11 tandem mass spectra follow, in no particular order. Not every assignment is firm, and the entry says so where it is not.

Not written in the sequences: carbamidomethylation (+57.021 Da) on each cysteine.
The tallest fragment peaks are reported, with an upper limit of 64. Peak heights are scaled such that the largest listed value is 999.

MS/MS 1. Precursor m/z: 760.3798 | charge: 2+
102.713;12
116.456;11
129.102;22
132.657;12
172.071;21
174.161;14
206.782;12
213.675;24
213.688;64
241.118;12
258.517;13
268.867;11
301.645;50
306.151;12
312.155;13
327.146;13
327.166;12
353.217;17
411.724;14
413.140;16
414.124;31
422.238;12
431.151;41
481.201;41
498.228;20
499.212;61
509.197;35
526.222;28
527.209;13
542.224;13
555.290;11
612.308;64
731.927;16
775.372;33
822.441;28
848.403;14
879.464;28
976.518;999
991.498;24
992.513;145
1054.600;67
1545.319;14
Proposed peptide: DGSNGIPGPIGP(+15.99)P(+15.99)GPR
P(correct): 10%
Lower-ranked matches: DGSNGLPGPIGP(+15.99)P(+15.99)GPR (prob. 10%); DGSNGIPGPIGPP(+15.99)GP(+15.99)R (prob. 10%)
Neutral mass: 1518.745 Da
Labelled peaks under the best match:
* 976.518 = y10
* 612.308 = y6
* 431.151 = b5
* 414.124 = b5-NH3
* 822.441 = y8
* 526.222 = b6-H2O
* 879.464 = y9
* 172.071 = internal-NG
* 413.140 = b5-H2O
* 411.724 = y8++
* 527.209 = b6-NH3
* 422.238 = internal-PGPIG
* 555.290 = y5

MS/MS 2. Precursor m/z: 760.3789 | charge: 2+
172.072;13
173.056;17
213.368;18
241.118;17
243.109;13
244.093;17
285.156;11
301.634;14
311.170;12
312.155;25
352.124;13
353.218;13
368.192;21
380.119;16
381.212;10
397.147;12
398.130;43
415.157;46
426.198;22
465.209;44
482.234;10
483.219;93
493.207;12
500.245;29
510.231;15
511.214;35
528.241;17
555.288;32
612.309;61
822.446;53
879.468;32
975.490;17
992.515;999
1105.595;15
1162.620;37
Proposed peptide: DGANGLP(+15.99)GPIGP(+15.99)P(+15.99)GPR
P(correct): 35%
Lower-ranked matches: DGANGLP(+15.99)GPIGPP(+15.99)GP(+15.99)R (prob. 35%)
These differ only in where the modification sits.
Neutral mass: 1518.743 Da
Labelled peaks under the best match:
* 992.515 = y10
* 612.309 = y6
* 822.446 = y8
* 415.157 = b5
* 398.130 = b5-NH3
* 1162.620 = y12
* 511.214 = b6-NH3
* 555.288 = y5
* 879.468 = y9
* 500.245 = a6
* 173.056 = b2
* 528.241 = b6
* 244.093 = b3
* 975.490 = y10-NH3
* 510.231 = b6-H2O
* 1105.595 = y11
* 172.072 = internal-NG
* 243.109 = internal-GAN
* 397.147 = b5-H2O
* 285.156 = internal-NGL
* 381.212 = internal-LP(+15.99)GP

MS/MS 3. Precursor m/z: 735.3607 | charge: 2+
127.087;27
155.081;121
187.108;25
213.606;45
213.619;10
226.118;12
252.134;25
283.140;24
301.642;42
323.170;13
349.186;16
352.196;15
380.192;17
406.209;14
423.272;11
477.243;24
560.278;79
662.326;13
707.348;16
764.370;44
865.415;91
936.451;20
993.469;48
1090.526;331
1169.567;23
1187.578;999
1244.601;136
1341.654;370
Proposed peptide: GAPGPPGATGFP(+15.99)GASGR
P(correct): 55%
Neutral mass: 1468.707 Da
Labelled peaks:
* 1187.578 = y13
* 1341.654 = y15
* 1090.526 = y12
* 1244.601 = y14
* 155.081 = internal-PG
* 865.415 = y9
* 560.278 = y6
* 993.469 = y11
* 764.370 = y8
* 127.087 = internal-PG-CO
* 252.134 = internal-PGP
* 477.243 = b6
* 283.140 = b4
* 1169.567 = y13-H2O
* 936.451 = y10
* 380.192 = b5
* 349.186 = internal-PGPP
* 707.348 = y7
* 352.196 = a5
* 406.209 = internal-PGPPG
* 662.326 = y15-H2O++
* 323.170 = internal-APGP
* 226.118 = b3

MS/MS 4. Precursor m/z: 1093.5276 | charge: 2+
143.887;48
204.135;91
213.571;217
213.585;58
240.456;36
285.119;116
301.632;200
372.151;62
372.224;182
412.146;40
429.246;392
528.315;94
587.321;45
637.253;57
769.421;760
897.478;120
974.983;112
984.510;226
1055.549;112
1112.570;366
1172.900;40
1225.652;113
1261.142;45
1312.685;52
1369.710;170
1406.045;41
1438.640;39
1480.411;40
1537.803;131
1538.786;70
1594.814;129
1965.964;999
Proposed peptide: GYP(+15.99)GNSGPAGSLGASGAP(+15.99)GAVGPAGK
P(correct): 70%
Neutral mass: 2185.041 Da
Labelled peaks:
* 1965.964 = y24
* 769.421 = y9
* 429.246 = y5
* 1112.570 = y14
* 984.510 = y12
* 372.224 = y4
* 1369.710 = y17
* 1537.803 = y19
* 1594.814 = y20
* 897.478 = y11
* 285.119 = internal-P(+15.99)GN
* 1225.652 = y15
* 1055.549 = y13
* 528.315 = y6
* 204.135 = y2
* 372.151 = internal-P(+15.99)GNS
* 1312.685 = y16

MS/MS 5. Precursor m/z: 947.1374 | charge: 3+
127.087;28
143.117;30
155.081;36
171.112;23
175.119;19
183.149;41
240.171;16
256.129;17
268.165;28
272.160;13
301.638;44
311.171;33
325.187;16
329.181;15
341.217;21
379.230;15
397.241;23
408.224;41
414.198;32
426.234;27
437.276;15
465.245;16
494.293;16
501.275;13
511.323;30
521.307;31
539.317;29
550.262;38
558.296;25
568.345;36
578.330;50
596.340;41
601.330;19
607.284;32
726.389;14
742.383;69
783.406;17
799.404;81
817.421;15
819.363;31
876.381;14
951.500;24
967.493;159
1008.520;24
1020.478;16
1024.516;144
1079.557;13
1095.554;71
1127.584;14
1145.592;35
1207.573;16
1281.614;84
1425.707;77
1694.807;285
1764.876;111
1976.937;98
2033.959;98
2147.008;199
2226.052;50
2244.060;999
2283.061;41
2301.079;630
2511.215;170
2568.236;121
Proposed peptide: GLTGPIGPP(+15.99)GPGGAP(+15.99)GDKGEAGPAGPSGPTGAR
P(correct): 70%
Neutral mass: 2838.390 Da
Labelled peaks:
* 2244.060 = y26
* 2301.079 = y27
* 1694.807 = y19
* 2147.008 = y25
* 2511.215 = y29
* 967.493 = y11
* 1024.516 = y12
* 2568.236 = y30
* 1976.937 = y23
* 2033.959 = y24
* 1281.614 = y15
* 799.404 = y9
* 1095.554 = y13
* 742.383 = y8
* 2226.052 = y26-H2O
* 578.330 = b7-H2O
* 2283.061 = y27-H2O
* 596.340 = b7
* 408.224 = b5-H2O
* 568.345 = a7
* 155.081 = internal-GP
* 1145.592 = b14
* 311.171 = b4-H2O
* 414.198 = internal-P(+15.99)GDK
* 521.307 = b6-H2O
* 511.323 = a6
* 143.117 = a2
* 539.317 = b6
* 268.165 = internal-GPI
* 127.087 = internal-GP-CO
* 426.234 = b5
* 558.296 = y6
* 171.112 = b2
* 175.119 = y1
* 256.129 = internal-TGP
* 325.187 = internal-GPIG
* 329.181 = b4
* 1127.584 = b14-H2O
* 272.160 = b3
* 501.275 = y5

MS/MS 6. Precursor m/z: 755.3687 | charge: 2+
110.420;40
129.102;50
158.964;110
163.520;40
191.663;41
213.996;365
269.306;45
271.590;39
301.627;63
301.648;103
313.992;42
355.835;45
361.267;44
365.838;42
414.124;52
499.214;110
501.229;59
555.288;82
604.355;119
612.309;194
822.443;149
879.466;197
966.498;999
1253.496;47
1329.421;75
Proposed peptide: DGSNGISGPIGP(+15.99)P(+15.99)GPR
P(correct): 20%
Lower-ranked matches: DGSNGISGPIGPP(+15.99)GP(+15.99)R (prob. 20%)
These differ only in where the modification sits.
Neutral mass: 1508.723 Da
Labelled peaks under the best match:
* 966.498 = y10
* 879.466 = y9
* 612.309 = y6
* 822.443 = y8
* 555.288 = y5
* 414.124 = b5-NH3

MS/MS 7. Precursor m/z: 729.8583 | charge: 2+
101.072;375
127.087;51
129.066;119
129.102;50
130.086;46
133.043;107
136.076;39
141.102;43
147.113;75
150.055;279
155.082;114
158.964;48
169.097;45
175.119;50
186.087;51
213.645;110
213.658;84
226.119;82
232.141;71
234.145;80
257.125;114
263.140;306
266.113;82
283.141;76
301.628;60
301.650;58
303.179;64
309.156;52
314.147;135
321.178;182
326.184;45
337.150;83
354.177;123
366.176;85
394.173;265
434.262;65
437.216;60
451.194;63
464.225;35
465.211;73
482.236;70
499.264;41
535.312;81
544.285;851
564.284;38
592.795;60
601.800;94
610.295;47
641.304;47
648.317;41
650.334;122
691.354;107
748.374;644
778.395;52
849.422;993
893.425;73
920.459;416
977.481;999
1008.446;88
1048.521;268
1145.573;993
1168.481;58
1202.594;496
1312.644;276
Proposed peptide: GAQGPAGATGFP(+15.99)GAAGR
P(correct): 70%
Neutral mass: 1457.702 Da
Labelled peaks:
* 977.481 = y11
* 849.422 = y9
* 1145.573 = y13
* 544.285 = y6
* 748.374 = y8
* 1202.594 = y14
* 920.459 = y10
* 101.072 = a2
* 1312.644 = y15-H2O
* 1048.521 = y12
* 394.173 = b5-NH3
* 314.147 = b4
* 354.177 = internal-AQGP
* 129.066 = b2
* 155.082 = internal-GP
* 257.125 = b3
* 691.354 = y7
* 601.800 = y14++
* 366.176 = y8-NH3++
* 226.119 = internal-GPA
* 283.141 = internal-QGP
* 465.211 = b6-NH3
* 232.141 = y2
* 482.236 = b6
* 303.179 = y3
* 592.795 = y14-H2O++
* 127.087 = internal-GP-CO
* 186.087 = internal-QG
* 175.119 = y1
* 610.295 = b8
* 169.097 = internal-PA
* 141.102 = internal-PA-CO
* 564.284 = y13-H2O++
* 464.225 = b6-H2O

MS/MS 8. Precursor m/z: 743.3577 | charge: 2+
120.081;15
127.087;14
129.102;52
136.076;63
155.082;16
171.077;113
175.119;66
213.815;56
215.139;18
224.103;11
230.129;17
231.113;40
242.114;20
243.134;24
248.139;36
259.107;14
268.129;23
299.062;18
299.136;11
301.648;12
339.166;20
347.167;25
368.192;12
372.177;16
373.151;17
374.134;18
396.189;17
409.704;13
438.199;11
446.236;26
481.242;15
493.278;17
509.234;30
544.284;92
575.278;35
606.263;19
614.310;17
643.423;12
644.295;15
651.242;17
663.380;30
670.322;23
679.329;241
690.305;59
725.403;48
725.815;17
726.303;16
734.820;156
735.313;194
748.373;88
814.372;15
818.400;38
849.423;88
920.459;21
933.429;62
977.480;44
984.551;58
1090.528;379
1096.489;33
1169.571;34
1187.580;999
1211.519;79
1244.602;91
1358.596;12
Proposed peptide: unidentified
Neutral mass: 1484.701 Da

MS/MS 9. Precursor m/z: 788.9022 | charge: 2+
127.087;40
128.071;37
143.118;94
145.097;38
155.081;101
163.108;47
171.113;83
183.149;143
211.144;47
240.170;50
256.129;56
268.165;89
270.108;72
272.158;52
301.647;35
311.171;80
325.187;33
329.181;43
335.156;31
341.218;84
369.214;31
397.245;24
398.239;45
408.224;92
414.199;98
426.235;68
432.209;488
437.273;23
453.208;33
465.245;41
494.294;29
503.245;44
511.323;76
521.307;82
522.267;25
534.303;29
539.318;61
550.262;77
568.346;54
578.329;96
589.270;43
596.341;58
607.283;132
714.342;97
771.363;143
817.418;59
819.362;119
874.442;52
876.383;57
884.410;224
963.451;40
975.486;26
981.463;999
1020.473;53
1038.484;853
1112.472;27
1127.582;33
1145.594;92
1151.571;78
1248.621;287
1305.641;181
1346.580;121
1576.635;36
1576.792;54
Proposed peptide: no reliable match
Neutral mass: 1575.790 Da

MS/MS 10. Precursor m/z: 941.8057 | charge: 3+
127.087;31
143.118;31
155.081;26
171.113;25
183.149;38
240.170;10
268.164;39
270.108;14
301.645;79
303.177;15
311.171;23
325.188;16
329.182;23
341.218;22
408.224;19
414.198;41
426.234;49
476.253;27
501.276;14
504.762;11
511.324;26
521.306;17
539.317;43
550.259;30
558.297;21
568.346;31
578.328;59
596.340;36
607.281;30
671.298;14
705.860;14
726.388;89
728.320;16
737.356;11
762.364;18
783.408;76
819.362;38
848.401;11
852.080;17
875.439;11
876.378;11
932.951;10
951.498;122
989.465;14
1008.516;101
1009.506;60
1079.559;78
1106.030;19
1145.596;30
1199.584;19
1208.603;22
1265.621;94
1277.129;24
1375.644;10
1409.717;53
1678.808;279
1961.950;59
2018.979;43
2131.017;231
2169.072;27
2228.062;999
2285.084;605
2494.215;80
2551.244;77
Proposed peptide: GLTGPIGPPGP(+15.99)GGAP(+15.99)GDKGEAGPAGPAGPTGAR
P(correct): 35%
Lower-ranked matches: GLTGPIGPP(+15.99)GPGGAP(+15.99)GDKGEAGPAGPAGPTGAR (prob. 35%)
These differ only in where the modification sits.
Neutral mass: 2822.395 Da
Labelled peaks under the best match:
* 2228.062 = y26
* 2285.084 = y27
* 1678.808 = y19
* 2131.017 = y25
* 951.498 = y11
* 1008.516 = y12
* 1265.621 = y15
* 726.388 = y8
* 1079.559 = y13
* 783.408 = y9
* 578.328 = b7-H2O
* 426.234 = b5
* 539.317 = b6
* 414.198 = internal-P(+15.99)GDK
* 268.164 = internal-GPI
* 596.340 = b7
* 568.346 = a7
* 127.087 = internal-GP-CO
* 143.118 = a2
* 1145.596 = b14
* 476.253 = y11++
* 155.081 = internal-GP
* 511.324 = a6
* 171.113 = b2
* 329.182 = b4
* 311.171 = b4-H2O
* 1208.603 = y14
* 558.297 = y6
* 1106.030 = y26-NH3++
* 1199.584 = y28++
* 408.224 = b5-H2O
* 521.306 = b6-H2O
* 325.188 = internal-GPIG
* 303.177 = y3
* 501.276 = y5
* 504.762 = y12++

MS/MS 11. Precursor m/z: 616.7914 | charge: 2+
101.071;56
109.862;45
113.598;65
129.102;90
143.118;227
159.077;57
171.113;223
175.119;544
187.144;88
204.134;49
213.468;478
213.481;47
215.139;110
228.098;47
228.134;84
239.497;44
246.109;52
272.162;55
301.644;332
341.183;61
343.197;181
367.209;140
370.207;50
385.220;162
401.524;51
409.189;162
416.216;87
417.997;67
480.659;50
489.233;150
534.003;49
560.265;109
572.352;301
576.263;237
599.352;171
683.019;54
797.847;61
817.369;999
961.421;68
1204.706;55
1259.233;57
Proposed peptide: GLTGSPGSP(+15.99)GSDGK
P(correct): 30%
Lower-ranked matches: GLTGSP(+15.99)GSPGSDGK (prob. 5%)
These differ only in where the modification sits.
Neutral mass: 1231.568 Da
Labelled peaks under the best match:
* 817.369 = y9
* 576.263 = y6
* 143.118 = a2
* 171.113 = b2
* 409.189 = y9++
* 129.102 = y1-H2O
* 416.216 = b5
* 961.421 = y11
* 272.162 = b3
* 246.109 = internal-TGS
* 204.134 = y2
* 228.098 = internal-TGS-H2O

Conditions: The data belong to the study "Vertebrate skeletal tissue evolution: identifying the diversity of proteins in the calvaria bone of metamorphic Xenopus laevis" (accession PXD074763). Biological source: Xenopus laevis. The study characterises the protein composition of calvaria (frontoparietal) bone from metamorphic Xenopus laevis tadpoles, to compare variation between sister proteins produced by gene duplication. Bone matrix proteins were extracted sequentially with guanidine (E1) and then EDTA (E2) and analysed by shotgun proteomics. Stage NF60 calvaria cleaned with collagenase/trypsin and dried, chondroitinase-treated, then extracted sequentially with 4 M guanidine (E1) and 0.5 M EDTA (E2). SP3 cleanup and trypsin digestion, reversed-phase nanoLC on UltiMate 3000 with Q Exactive HF-X, HCD. Cleavage enzyme: trypsin. The data come from Q Exactive HF-X. The software merged each recognised isotope cluster into one peak at charge 1.